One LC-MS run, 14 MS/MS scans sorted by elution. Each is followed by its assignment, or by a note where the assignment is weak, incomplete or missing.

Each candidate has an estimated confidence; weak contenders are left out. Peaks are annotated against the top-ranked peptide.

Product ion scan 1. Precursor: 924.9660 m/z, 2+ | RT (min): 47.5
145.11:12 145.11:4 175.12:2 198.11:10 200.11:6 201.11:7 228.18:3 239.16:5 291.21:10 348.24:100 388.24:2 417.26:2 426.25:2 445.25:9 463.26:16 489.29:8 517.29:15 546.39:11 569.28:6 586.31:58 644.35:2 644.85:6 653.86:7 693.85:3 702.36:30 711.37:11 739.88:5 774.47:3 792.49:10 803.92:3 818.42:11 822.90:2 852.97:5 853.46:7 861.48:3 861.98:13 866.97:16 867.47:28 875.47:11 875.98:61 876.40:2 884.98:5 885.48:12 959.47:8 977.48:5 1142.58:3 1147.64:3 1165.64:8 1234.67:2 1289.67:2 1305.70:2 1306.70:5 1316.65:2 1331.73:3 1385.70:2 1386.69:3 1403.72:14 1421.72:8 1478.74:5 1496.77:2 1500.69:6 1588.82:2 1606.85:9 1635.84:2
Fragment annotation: 291.21 y1 +K[+144.1021], 348.24 y2 +G, 463.26 y3 +N[+0.9840], 792.49 y5 +GK[+144.1021], 1165.64 y8 +PFE, 388.24 b2 +[+144.1021]-RS, 517.29 b3 +E, 1386.69 b9, 445.25 y3-H2O, 1147.64 y8-H2O, 1234.67 y9-H3PO4, 586.31 b4-H3PO4, 959.47 b7-H3PO4, 644.85 b9-H3PO4^2+, 1403.72 b10-H3PO4, 702.36 b10-H3PO4^2+, 489.29 a3, 875.98 precursor-H3PO4^2+, 818.42 PFEGK[+144.1021]N[+0.9840] internal, 145.11 whole tag
Suggested sequence: [+144.1021]-RSES[+79.9663]PFEGK[+144.1021]N[+0.9840]GK[+144.1021]
Probability: 0.90
Mods: an iTRAQ 4-plex tag on the N-terminus, phosphorylation on S4, an iTRAQ 4-plex tag on K9, deamidation on N10 and an iTRAQ 4-plex tag on K12
Calculated mass: 1847.9144 Da
Precursor mass error: +1.6 ppm
From protein: Microtubule-associated protein 1B (Map1b, P14873)
Residues the ladder does not order: R1-S2, P5-E7, G8-K9

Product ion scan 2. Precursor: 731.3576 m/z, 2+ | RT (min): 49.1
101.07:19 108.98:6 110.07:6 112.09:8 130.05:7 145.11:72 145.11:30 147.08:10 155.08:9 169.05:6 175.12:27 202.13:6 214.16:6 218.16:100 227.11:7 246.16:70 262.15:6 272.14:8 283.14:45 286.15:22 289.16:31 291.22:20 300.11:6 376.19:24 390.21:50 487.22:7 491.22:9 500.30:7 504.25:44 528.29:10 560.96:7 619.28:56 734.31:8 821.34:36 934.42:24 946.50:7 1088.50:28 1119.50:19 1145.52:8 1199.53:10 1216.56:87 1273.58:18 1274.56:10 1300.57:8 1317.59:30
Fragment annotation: 147.08 y1 +Q, 390.21 y3 +SR, 504.25 y4 +N, 619.28 y5 +N[+0.9840], 734.31 y6 +D, 821.34 y7 +S, 934.42 y8 +L, 1119.50 y10 +GQ, 1216.56 y11 +P, 246.16 b1 +[+144.1021]-T, 528.29 b4 +PGQ, 130.05 y1-NH3, 286.15 y2-NH3, 487.22 y4-NH3, 1199.53 y11-NH3, 218.16 a1, 500.30 a4, 155.08 PG internal, 283.14 PGQ internal, 101.07 immonium Q, 112.09 immonium R-NH3, 145.11 whole tag
Suggested sequence: [+144.1021]-TPGQLSDN[+0.9840]NSRQ
Probability: 0.98
Mods: an iTRAQ 4-plex tag on the N-terminus and deamidation on N8
Calculated mass: 1460.6977 Da
Precursor mass error: +2.0 ppm
From protein: Vacuolar protein sorting-associated protein 26B (Vps26b, Q8C0E2)
Residues the ladder does not order: G3-Q4, S10-R11

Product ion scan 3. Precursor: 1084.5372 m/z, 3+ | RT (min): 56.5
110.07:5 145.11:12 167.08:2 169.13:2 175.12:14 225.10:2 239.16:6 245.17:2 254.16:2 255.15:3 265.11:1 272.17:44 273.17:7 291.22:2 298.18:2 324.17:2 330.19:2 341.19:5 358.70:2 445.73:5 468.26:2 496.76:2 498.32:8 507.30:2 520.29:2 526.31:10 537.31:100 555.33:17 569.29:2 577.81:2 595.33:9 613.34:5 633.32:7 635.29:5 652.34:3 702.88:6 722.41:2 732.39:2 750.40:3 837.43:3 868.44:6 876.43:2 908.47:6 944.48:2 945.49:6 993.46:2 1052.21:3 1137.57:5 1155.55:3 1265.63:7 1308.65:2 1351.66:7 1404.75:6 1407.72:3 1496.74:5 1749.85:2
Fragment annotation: 175.12 y1 +R, 272.17 y2 +P, 635.29 y5 +PVS[+79.9663], 273.17 b1 +[+144.1021]-Q, 330.19 b2 +G, 526.31 b4 +PV, 613.34 b5 +S, 750.40 b6 +H, 837.43 b7 +S, 908.47 b8 +A, 1137.57 b10 +TQ, 569.29 b10^2+, 1265.63 b11 +Q, 633.32 b11^2+, 1308.65 b22^2+, 254.16 y2-H2O, 255.15 y2-NH3, 341.19 y3-H3PO4, 537.31 y5-H3PO4, 652.34 y6-H3PO4, 876.43 y8-H3PO4, 1404.75 y11-H3PO4, 702.88 y11-H3PO4^2+, 944.48 y16-H3PO4^2+, 595.33 b5-H2O, 732.39 b6-H2O, 445.73 b8-H2O^2+, 245.17 a1, 498.32 a4, 722.41 a6, 225.10 SH internal, 298.18 PVT internal, 324.17 VSH internal, 110.07 immonium H, 145.11 whole tag
Suggested sequence: [+144.1021]-QGPVSHSATQQPVTADK[+144.1021]QQSHDPVS[+79.9663]PR at M+1
Probability: 0.99
Mods: an iTRAQ 4-plex tag on the N-terminus, an iTRAQ 4-plex tag on K17 and phosphorylation on S25
Calculated mass: 3249.5772 Da
From protein: WW domain-containing adapter protein with coiled-coil (Wac, Q924H7)
Residues the ladder does not order: P3-V4, T9-Q10, P12-D22, P23-S25

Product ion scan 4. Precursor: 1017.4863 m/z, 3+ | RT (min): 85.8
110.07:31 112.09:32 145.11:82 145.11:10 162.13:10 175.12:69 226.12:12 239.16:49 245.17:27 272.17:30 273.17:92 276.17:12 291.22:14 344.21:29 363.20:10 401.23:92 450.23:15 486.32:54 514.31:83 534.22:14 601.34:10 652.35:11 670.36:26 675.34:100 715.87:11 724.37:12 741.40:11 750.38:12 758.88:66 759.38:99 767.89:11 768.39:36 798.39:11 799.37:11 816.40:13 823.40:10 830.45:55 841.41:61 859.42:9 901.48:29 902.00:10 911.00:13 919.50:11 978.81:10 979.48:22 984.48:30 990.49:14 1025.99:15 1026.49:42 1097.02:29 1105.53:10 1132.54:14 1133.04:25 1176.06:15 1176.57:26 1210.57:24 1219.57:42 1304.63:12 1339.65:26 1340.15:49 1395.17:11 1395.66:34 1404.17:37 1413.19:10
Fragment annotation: 175.12 y1 +R, 276.17 y2 +T, 363.20 y3 +S, 450.23 y4 +S, 675.34 y6 +PQ, 273.17 b1 +[+144.1021]-Q, 344.21 b2 +A, 401.23 b3 +G, 514.31 b4 +L, 601.34 b5 +S, 830.45 b8 +SAA, 901.48 b9 +A, 841.41 y8-H3PO4, 1176.57 y11-H3PO4, 758.88 y14-H3PO4^2+, 816.40 y15-H3PO4^2+, 1339.65 y27-H3PO4^2+, 670.36 b6-H2O, 741.40 b7-H2O, 245.17 a1, 486.32 a4, 226.12 PQ internal, 534.22 PFSSD internal, 110.07 immonium H, 112.09 immonium R-NH3, 145.11 whole tag, 759.38 y14-H3PO4^2+ M+1, 1340.15 y27-H3PO4^2+ M+1
Suggested sequence: [+144.1021]-QAGLSSAAAPFSSDSPRPTHPS[+79.9663]PQSSTR at M+2
Probability: 0.75
Competing matches: [+144.1021]-QAGLSSAAAPFSSDS[+79.9663]PRPTHPSPQSSTR at M+2, 0.20
The fragments leave the site open.
From protein: Calmodulin-regulated spectrin-associated protein 2 (Camsap2, Q8C1B1)

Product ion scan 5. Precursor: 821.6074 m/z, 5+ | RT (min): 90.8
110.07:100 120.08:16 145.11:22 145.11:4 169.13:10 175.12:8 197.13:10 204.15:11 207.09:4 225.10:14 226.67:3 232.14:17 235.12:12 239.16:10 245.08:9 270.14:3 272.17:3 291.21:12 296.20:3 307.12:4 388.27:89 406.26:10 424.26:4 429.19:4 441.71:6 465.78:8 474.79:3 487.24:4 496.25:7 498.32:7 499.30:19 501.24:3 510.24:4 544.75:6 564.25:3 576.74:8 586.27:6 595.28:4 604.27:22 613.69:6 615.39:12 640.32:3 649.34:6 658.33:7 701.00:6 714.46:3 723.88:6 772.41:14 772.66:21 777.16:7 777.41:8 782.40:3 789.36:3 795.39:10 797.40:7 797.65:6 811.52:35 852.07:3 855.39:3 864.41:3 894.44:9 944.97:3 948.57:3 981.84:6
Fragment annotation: 291.21 y1 +K[+144.1021], 388.27 y2 +P, 615.39 y4 +VQ, 714.46 y5 +V, 811.52 y6 +P, 406.26 y6^2+, 948.57 y7 +H, 474.79 y7^2+, 232.14 b1 +[+144.1021]-S, 658.33 b5, 795.39 b6 +H, 441.71 b7^2+ +S, 510.24 b8^2+ +H, 498.32 y3-H2O, 499.30 y3-NH3, 640.32 b5-H2O, 864.41 b7-H2O, 501.24 b8-H2O^2+, 544.75 b9-H3PO4^2+, 595.28 b10-H3PO4^2+, 204.15 a1, 169.13 PV-CO internal, 197.13 PV internal, 207.09 SH-H2O internal, 225.10 SH internal, 235.12 HP internal, 270.14 PTA internal, 296.20 PVV internal, 424.26 PVVQ internal, 564.25 PQNSH internal, 110.07 immonium H, 120.08 immonium F, 145.11 whole tag
Suggested sequence: [+144.1021]-SPQNSHSHS[+79.9663]TPSSSVRPNSPSPTALAFGDHPVVQPK[+144.1021] at M+1
Probability: 0.35
Competing matches: [+144.1021]-SPQNSHS[+79.9663]HSTPSSSVRPNSPSPTALAFGDHPVVQPK[+144.1021] at M+1, 0.20; [+144.1021]-SPQNSHSHST[+79.9663]PSSSVRPNSPSPTALAFGDHPVVQPK[+144.1021] at M+1, 0.15; [+144.1021]-SPQNSHSHSTPSSSVRPNS[+79.9663]PSPTALAFGDHPVVQPK[+144.1021] at M+1, 0.10
The fragments leave the site open.

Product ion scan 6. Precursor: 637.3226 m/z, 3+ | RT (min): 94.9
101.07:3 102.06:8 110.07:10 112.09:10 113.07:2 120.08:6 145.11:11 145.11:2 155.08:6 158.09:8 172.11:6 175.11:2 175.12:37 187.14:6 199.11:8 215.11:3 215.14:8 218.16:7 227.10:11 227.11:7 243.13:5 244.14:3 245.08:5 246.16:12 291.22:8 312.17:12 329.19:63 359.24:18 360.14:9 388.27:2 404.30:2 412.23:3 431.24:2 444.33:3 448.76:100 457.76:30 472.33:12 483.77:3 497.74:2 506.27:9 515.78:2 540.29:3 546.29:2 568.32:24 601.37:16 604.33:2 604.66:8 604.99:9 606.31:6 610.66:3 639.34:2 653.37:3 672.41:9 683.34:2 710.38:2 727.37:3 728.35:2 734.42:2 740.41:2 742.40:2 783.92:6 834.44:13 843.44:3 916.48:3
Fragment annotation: 175.12 y1 +R, 329.19 y3 +PG, 497.74 y8^2+, 246.16 b1 +[+144.1021]-T, 359.24 b2 +L, 472.33 b3 +L, 601.37 b4 +E, 672.41 b5 +A, 916.48 b7 +EN[+0.9840], 158.09 y1-NH3, 215.11 y2-NH3, 312.17 y3-NH3, 412.23 y4-H2O, 540.29 y5-H2O, 653.37 y6-H2O, 448.76 y8-H3PO4^2+, 506.27 y9-H3PO4^2+, 606.31 y11-H3PO4^2+, 727.37 y13-H3PO4^2+, 783.92 y14-H3PO4^2+, 742.40 b12-H3PO4^2+, 218.16 a1, 444.33 a3, 604.66 precursor-H3PO4^3+, 155.08 PG internal, 199.11 TP internal, 215.14 LE-CO internal, 243.13 LE internal, 245.08 EN[+0.9840] internal, 101.07 immonium Q, 102.06 immonium E, 112.09 immonium R-NH3, 145.11 whole tag, 604.99 precursor-H3PO4^3+ M+1
Suggested sequence: [+144.1021]-TLLEAEN[+0.9840]S[+79.9663]RLQTPGR
Probability: 0.80

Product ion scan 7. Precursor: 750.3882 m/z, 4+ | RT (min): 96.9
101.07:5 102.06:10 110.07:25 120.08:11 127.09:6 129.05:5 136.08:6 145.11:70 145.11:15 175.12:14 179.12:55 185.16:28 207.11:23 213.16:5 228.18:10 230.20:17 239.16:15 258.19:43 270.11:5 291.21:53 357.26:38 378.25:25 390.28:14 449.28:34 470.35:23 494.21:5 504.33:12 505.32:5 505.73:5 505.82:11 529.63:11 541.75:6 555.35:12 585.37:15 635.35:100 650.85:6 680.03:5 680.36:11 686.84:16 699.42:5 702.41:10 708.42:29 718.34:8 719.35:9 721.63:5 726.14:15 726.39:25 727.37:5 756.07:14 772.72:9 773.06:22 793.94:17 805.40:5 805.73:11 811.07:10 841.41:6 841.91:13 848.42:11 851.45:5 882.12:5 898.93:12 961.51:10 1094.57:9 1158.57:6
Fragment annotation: 291.21 y1 +K[+144.1021], 378.25 y2 +S, 449.28 y3 +A, 635.35 y5 +GE, 258.19 b1 +[+144.1021]-L, 357.26 b2 +V, 470.35 b3 +I, 585.37 b4 +N[+0.9840], 699.42 b6 +GG, 1158.57 y10-NH3, 793.94 y12-NH3^2+, 851.45 y13-NH3^2+, 230.20 a1, 102.06 immonium E, 145.11 whole tag
Suggested sequence: [+144.1021]-LVIN[+0.9840]GGNGT[+79.9663]VEDRK[+144.1021]PSELNGEASK[+144.1021] at M+1
Probability: 0.90
Mods: an iTRAQ 4-plex tag on the N-terminus, deamidation on N4, phosphorylation on T9, an iTRAQ 4-plex tag on K14 and an iTRAQ 4-plex tag on K24
Calculated mass: 2996.5181 Da
From protein: CD44 antigen (Cd44, P15379)
Residues the ladder does not order: N7-N19, G20-E21

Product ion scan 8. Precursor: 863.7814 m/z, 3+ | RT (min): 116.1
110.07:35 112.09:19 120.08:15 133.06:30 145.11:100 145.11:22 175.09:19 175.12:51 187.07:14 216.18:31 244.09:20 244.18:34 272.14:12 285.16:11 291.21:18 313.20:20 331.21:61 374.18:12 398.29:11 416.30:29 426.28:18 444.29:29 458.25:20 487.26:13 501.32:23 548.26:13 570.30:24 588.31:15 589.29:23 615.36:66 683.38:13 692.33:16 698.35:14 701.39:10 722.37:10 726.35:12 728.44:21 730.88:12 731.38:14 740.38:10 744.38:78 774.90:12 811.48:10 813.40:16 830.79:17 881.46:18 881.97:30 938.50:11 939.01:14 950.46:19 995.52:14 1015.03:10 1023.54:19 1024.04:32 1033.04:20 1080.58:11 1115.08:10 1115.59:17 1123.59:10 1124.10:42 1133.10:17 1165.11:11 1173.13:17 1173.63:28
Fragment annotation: 175.12 y1 +R, 548.26 y4 +QMN, 744.38 y6 +PV, 244.18 b1 +[+144.1021]-V, 331.21 b2 +S, 444.29 b3 +I, 501.32 b4 +G, 615.36 b5 +N, 728.44 b6 +I, 272.14 y2-NH3, 813.40 y7-H3PO4, 950.46 y8-H3PO4, 730.88 y13-H3PO4^2+, 881.46 y16-H3PO4^2+, 1023.54 y19-H3PO4^2+, 1123.59 y21-H3PO4^2+, 313.20 b2-H2O, 426.28 b3-H2O, 811.48 b7-H2O, 216.18 a1, 416.30 a3, 285.16 IGN internal, 110.07 immonium H, 112.09 immonium R-NH3, 145.11 whole tag, 731.38 y13-H3PO4^2+ M+1, 881.97 y16-H3PO4^2+ M+1, 1024.04 y19-H3PO4^2+ M+1, 1124.10 y21-H3PO4^2+ M+1
Suggested sequence: [+144.1021]-VSIGNITLSPAVSRHS[+79.9663]PVQMNR at M+2
Probability: 0.95
Mods: an iTRAQ 4-plex tag on the N-terminus and phosphorylation on S16
Calculated mass: 2586.3223 Da
From protein: F-BAR domain only protein 2 (Fcho2, Q3UQN2)
Residues the ladder does not order: T7-S16, P17-V18, Q19-N21

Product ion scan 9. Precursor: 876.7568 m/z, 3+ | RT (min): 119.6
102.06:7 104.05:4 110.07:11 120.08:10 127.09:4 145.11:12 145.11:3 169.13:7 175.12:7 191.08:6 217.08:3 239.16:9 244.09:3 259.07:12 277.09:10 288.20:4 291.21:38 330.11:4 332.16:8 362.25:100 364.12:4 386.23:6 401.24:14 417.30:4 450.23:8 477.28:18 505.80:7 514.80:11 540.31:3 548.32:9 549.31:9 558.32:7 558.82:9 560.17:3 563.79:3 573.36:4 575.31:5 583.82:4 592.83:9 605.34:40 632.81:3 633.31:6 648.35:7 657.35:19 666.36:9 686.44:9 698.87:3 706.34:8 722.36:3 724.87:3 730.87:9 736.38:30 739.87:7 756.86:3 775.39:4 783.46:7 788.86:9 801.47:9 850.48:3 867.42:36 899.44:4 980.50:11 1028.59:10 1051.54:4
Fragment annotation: 291.21 y1 +K[+144.1021], 362.25 y2 +A, 477.28 y3 +D, 548.32 y4 +A, 605.34 y5 +G, 736.38 y6 +M, 867.42 y7 +M, 980.50 y8 +I, 1051.54 y9 +A, 417.30 b1 +[+144.1021]-K[+144.1021], 899.44 b5, 450.23 b5^2+, 563.79 b7^2+ +LN, 788.86 b11^2+, 573.36 b3-H3PO4, 686.44 b4-H3PO4, 801.47 b5-H3PO4, 401.24 b5-H3PO4^2+, 1028.59 b7-H3PO4, 514.80 b7-H3PO4^2+, 558.32 b8-H3PO4^2+, 666.36 b10-H3PO4^2+, 706.34 b10-H2O^2+, 739.87 b11-H3PO4^2+, 775.39 b12-H3PO4^2+, 217.08 SE internal, 244.09 GAD internal, 259.07 EM[+15.9949]-H2O internal, 277.09 EM[+15.9949] internal, 332.16 M[+15.9949]AI internal, 364.12 SEM[+15.9949] internal, 102.06 immonium E, 104.05 immonium M, 145.11 whole tag, 558.82 b8-H3PO4^2+ M+1
Suggested sequence: [+144.1021]-K[+144.1021]SS[+79.9663]LDLNSSEM[+15.9949]AIMMGADAK[+144.1021] at M+1
Probability: 0.60
Competing matches: [+144.1021]-K[+144.1021]S[+79.9663]SLDLNSSEM[+15.9949]AIMMGADAK[+144.1021] at M+1, 0.35
The fragments leave the site open.
From protein: DENN domain-containing protein 4C (Dennd4c, A6H8H2)

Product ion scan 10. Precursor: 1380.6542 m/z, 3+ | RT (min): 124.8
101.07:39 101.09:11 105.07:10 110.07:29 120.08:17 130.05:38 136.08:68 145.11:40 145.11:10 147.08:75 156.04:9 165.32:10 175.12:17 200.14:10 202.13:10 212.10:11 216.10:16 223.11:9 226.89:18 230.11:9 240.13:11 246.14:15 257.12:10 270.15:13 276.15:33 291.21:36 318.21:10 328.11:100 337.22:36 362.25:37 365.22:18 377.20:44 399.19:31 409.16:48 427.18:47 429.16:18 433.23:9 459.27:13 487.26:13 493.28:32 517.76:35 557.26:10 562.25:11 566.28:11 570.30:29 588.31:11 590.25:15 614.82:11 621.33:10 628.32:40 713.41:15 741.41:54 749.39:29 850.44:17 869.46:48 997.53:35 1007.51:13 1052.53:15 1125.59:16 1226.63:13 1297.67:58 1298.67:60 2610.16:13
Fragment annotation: 147.08 y1 +Q, 246.14 y2 +V, 1297.67 y12, 276.15 b1 +[+144.1021]-M, 377.20 b2 +T, 628.32 b5 +PPG, 741.41 b6 +I, 869.46 b7 +Q, 997.53 b8 +Q, 1125.59 b9 +Q, 1226.63 b10 +T, 130.05 y1-NH3, 713.41 a6, 328.11 PDD internal, 365.22 PPGI internal, 427.18 PDDV internal, 429.16 TPDD internal, 493.28 PPGIQ internal, 566.28 PPPHH internal, 590.25 PDDVY internal, 621.33 PPGIQQ internal, 101.07 immonium Q, 110.07 immonium H, 136.08 immonium Y, 145.11 whole tag, 1298.67 y12 M+1
Suggested sequence: [+144.1021]-MTPPGIQQQTPDDVYSQVGTVSADT[+79.9663]PPPHHGLQTSVQ at M+2
Probability: 0.40
Competing matches: [+144.1021]-MTPPGIQQQTPDDVYS[+79.9663]QVGTVSADTPPPHHGLQTSVQ at M+2, 0.10; [+144.1021]-MTPPGIQQQTPDDVYSQVGTVS[+79.9663]ADTPPPHHGLQTSVQ at M+2, 0.10; [+144.1021]-MTPPGIQQQTPDDVYSQVGT[+79.9663]VSADTPPPHHGLQTSVQ at M+2, 0.05
The fragments leave the site open.

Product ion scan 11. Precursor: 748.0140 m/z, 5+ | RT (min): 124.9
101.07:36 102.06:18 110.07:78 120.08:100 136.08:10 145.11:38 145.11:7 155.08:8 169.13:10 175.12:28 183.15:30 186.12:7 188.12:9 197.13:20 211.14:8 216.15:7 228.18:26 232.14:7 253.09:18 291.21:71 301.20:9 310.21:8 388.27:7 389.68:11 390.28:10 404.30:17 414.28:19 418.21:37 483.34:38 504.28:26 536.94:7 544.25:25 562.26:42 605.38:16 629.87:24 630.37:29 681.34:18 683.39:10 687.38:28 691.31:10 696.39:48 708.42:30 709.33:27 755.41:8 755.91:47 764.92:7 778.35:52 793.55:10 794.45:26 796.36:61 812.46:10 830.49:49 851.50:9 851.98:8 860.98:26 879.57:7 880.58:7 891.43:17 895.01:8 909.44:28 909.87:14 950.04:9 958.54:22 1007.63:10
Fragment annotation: 291.21 y1 +K[+144.1021], 404.30 y2 +L, 605.38 y4 +SN, 830.49 y7 +PGA, 536.94 y12^3+, 216.15 b1 +[+144.1021]-A, 418.21 b3 +SD, 562.26 b5 +GS, 709.33 b6 +F, 796.36 b7 +S, 909.44 b8 +L, 696.39 b11^2+ +PLK[+144.1021], 794.45 b13^2+ +PV, 958.54 b16^2+ +ISQ, 629.87 y10-H3PO4^2+, 755.91 y12-H3PO4^2+, 860.98 y14-H3PO4^2+, 544.25 b5-H2O, 691.31 b6-H2O, 778.35 b7-H2O, 891.43 b8-H2O, 687.38 b11-H2O^2+, 155.08 PG internal, 169.13 PV-CO internal, 183.15 LP-CO internal, 197.13 PV internal, 211.14 LP internal, 253.09 HD internal, 310.21 PVI internal, 483.34 PLK[+144.1021] internal, 101.07 immonium Q, 110.07 immonium H, 120.08 immonium F, 145.11 whole tag, 630.37 y10-H3PO4^2+ M+1
Suggested sequence: [+144.1021]-ASDGSFSLPLK[+144.1021]PVISQPIHDSK[+144.1021]S[+79.9663]PGASNLK[+144.1021] at M+2
Probability: 0.85
Competing matches: [+144.1021]-ASDGSFSLPLK[+144.1021]PVISQPIHDS[+79.9663]K[+144.1021]SPGASNLK[+144.1021] at M+2, 0.10
The fragments leave the site open.
Mods: an iTRAQ 4-plex tag on the N-terminus, an iTRAQ 4-plex tag on K11, an iTRAQ 4-plex tag on K22, phosphorylation on S23 and an iTRAQ 4-plex tag on K30
Calculated mass: 3732.9939 Da
From protein: Nuclear factor NF-kappa-B p100 subunit (Nfkb2, Q9WTK5)
Residues the ladder does not order: S2-D3, G4-S5, P9-K11, P12-V13, I14-Q16, P17-I18, H19-S23, P24-A26, S27-N28

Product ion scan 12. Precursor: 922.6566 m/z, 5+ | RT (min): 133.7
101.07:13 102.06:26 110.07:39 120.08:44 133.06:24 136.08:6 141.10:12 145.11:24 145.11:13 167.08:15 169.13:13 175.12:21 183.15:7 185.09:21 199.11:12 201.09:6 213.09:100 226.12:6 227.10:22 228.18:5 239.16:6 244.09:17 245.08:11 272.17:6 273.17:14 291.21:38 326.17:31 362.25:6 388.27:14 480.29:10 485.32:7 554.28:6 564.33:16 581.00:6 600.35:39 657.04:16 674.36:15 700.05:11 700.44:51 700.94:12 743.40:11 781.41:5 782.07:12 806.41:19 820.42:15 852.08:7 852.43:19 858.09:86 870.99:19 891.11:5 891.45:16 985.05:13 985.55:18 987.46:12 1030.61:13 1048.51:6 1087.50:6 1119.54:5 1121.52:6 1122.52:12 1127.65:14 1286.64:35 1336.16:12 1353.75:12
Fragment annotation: 133.06 y1 +N, 806.41 y6, 1121.52 y9 +DEA, 273.17 b1 +[+144.1021]-Q, 485.32 b3 +VL, 600.35 b4 +D, 480.29 b6^2+ +SK[+144.1021], 1030.61 b7 +A, 1127.65 b8 +P, 564.33 b8^2+, 700.44 b9^2+ +K[+144.1021], 870.99 b12^2+ +PED, 581.00 b12^3+, 985.05 b14^2+ +ID, 657.04 b14^3+, 700.05 b15^3+ +E, 781.41 b17^3+ +ED, 1286.64 b19^2+ +DD, 858.09 b19^3+, 1336.16 b20^2+ +V, 891.11 b20^3+, 185.09 PD-CO internal, 199.11 PE-CO internal, 201.09 EA internal, 213.09 PD internal, 227.10 PE internal, 244.09 EN internal, 245.08 ED internal, 326.17 PDL internal, 554.28 PDLVE internal, 101.07 immonium Q, 102.06 immonium E, 120.08 immonium F, 145.11 whole tag, 891.45 b20^3+ M+1, 985.55 b14^2+ M+1, 1122.52 y9 M+1
Suggested sequence: [+144.1021]-QVLDSK[+144.1021]APK[+144.1021]PEDIDEEDDDVPDLVENFDEASK[+144.1021]NEAN at M+3
Probability: 0.80
Competing matches: [+144.1021]-QVLDSK[+144.1021]APK[+144.1021]PEDIDEEDDDVPDLVEN[+0.9840]FDEASK[+144.1021]NEAN at M+2, 0.05
Deamidation and a 13C precursor both add about 1 Da.
From protein: Transcription factor BTF3 homolog 4 (Btf3l4, Q9CQH7)

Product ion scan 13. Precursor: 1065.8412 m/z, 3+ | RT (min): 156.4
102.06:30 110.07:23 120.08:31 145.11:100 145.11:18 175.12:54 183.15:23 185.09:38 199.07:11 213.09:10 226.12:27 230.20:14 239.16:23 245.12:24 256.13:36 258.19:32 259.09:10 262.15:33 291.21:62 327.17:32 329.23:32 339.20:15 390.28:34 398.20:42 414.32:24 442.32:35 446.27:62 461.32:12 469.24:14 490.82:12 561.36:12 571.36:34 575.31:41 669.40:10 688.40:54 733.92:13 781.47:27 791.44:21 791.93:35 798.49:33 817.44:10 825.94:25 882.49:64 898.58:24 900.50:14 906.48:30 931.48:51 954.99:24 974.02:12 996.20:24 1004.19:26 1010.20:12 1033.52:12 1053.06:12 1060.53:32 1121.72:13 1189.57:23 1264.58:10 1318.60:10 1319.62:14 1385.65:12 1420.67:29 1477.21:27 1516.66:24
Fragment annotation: 175.12 y1 +R, 262.15 y2 +S, 446.27 y4 +AL, 575.31 y5 +E, 688.40 y6 +L, 817.44 y7 +E, 931.48 y8 +N, 1060.53 y9 +E, 1189.57 y10 +E, 1318.60 y11 +E, 258.19 b1 +[+144.1021]-L, 329.23 b2 +A, 442.32 b3 +L, 571.36 b4 +E, 798.49 b6 +AR, 1121.72 b9 +PLL, 561.36 b9^2+, 245.12 y2-NH3, 1516.66 y13-H2O, 1420.67 y25-H3PO4^2+, 781.47 b6-NH3, 825.94 b14-H3PO4^2+, 954.99 b16-H3PO4^2+, 230.20 a1, 414.32 a3, 259.09 Q[+0.9840]E internal, 102.06 immonium E, 145.11 whole tag, 1319.62 y11 M+1
Suggested sequence: [+144.1021]-LALEARPLLS[+79.9663]Q[+0.9840]EDSEEEENELEALSR
Probability: 0.45
Competing matches: [+144.1021]-LALEARPLLSQEDS[+79.9663]EEEENELEALSR at M+1, 0.40
From protein: Kinesin-like protein KIF13A (Kif13a, Q9EQW7)

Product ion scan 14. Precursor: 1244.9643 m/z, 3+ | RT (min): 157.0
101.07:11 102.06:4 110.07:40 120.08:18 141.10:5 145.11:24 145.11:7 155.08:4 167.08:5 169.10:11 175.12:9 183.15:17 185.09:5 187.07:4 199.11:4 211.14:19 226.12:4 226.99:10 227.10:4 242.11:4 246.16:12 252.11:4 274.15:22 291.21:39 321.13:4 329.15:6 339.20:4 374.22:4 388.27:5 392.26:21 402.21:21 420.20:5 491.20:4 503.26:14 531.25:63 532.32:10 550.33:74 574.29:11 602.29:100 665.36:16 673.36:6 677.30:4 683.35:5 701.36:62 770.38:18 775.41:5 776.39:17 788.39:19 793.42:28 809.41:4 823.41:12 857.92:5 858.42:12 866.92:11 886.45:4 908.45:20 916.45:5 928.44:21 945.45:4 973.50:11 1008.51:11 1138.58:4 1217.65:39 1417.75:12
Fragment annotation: 291.21 y1 +K[+144.1021], 392.26 y2 +T, 550.33 y4 +GT, 665.36 y5 +D, 793.42 y6 +Q, 908.45 y7 +D, 1217.65 y10 +PLV, 1417.75 y12 +SL, 274.15 b1 +[+144.1021]-E, 402.21 b2 +Q, 531.25 b3 +E, 602.29 b4 +A, 701.36 b5 +V, 788.39 b6 +S, 532.32 y4-H2O, 775.41 y6-H2O, 776.39 y6-NH3, 683.35 b5-H2O, 770.38 b6-H2O, 928.44 b8-H3PO4, 1138.58 b10-H3PO4, 823.41 b15-H3PO4^2+, 866.92 b16-H3PO4^2+, 916.45 b17-H3PO4^2+, 246.16 a1, 374.22 a2, 503.26 a3, 574.29 a4, 673.36 a5, 183.15 PI-CO internal, 211.14 PI internal, 252.11 GGH internal, 329.15 QEA internal, 339.20 PIQ internal, 101.07 immonium Q, 102.06 immonium E, 110.07 immonium H, 145.11 whole tag
Suggested sequence: [+144.1021]-EQEAVSAS[+79.9663]PIQQGGHSVISAISLPLVDQDGTTK[+144.1021] at M+2
Probability: 0.98
Mods: an iTRAQ 4-plex tag on the N-terminus, phosphorylation on S8 and an iTRAQ 4-plex tag on K33
Calculated mass: 3729.8706 Da
From protein: Zinc finger E-box-binding homeobox 1 (Zeb1, Q64318)
Residues the ladder does not order: A7-I21, S22-L23, P24-V26, G30-T31

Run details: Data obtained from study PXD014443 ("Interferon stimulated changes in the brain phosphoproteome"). The origin of the sample is Mus musculus. The digesting enzyme was trypsin. Acquisition instrument: Q Exactive.